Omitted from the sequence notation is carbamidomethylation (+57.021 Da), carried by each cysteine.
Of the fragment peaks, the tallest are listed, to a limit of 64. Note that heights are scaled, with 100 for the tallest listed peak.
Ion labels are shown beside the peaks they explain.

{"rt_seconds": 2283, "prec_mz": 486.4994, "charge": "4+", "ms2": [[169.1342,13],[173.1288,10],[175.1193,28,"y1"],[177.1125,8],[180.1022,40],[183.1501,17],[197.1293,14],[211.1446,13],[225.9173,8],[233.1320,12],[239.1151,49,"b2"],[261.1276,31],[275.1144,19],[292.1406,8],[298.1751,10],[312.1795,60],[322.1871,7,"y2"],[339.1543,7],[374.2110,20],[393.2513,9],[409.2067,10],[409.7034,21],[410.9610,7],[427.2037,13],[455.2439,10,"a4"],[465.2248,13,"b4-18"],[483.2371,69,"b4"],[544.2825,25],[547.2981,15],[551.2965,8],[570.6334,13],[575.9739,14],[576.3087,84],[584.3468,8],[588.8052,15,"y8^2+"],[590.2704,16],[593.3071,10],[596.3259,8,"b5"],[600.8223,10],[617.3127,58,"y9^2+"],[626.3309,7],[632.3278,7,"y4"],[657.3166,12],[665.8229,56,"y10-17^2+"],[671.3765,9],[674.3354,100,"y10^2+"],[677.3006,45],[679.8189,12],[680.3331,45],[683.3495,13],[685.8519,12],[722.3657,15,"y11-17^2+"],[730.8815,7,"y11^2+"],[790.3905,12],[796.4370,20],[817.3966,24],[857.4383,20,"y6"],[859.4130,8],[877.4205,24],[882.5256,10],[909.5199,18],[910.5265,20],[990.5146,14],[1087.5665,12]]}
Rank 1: HTPFLNGYRPQFYFR, high, 99%
Formula: C94H127N25O21
Theoretical neutral mass: 1941.9638 Da
Matched intensity: 35%
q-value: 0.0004
Measured neutral mass: 1941.968 Da

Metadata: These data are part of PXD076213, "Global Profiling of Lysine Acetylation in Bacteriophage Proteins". The peptides come from proteins digested with trypsin. Fragmentation by HCD; spectra measured on Q Exactive HF.